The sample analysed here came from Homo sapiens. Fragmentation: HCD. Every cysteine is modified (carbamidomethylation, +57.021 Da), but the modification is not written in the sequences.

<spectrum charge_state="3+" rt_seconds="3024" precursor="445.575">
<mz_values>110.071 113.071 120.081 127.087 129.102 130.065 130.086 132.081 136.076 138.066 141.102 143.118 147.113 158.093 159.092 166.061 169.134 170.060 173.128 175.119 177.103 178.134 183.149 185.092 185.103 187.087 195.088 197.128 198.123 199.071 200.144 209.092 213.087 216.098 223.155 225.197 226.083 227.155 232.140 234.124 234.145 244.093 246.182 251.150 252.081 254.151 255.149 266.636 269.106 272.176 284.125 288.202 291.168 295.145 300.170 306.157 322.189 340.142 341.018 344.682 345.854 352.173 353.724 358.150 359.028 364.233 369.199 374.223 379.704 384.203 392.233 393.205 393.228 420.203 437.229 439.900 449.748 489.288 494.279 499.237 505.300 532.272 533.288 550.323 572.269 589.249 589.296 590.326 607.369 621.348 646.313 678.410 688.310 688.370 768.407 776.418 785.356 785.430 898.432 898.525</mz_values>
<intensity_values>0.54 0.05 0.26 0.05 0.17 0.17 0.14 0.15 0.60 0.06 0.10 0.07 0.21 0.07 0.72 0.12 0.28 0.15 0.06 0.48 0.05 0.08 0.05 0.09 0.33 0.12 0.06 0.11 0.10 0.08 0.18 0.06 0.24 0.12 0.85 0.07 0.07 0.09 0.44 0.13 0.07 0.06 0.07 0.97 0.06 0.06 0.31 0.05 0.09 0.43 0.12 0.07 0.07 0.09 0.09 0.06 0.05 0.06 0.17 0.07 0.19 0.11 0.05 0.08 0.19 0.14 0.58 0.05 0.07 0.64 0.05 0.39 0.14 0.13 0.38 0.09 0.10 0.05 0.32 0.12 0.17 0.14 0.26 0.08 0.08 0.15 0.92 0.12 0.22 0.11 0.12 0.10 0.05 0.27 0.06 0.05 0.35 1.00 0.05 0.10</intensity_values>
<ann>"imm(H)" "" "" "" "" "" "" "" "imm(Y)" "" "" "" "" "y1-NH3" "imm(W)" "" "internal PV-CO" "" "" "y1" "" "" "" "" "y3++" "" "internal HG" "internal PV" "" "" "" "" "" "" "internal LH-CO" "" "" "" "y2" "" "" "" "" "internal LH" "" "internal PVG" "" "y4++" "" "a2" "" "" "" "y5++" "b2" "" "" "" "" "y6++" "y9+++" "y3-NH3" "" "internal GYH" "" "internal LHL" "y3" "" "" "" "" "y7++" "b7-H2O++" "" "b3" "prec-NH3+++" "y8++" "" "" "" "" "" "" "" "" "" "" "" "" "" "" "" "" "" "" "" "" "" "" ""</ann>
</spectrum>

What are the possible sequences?
1. WLHLPVGYHGR - 99%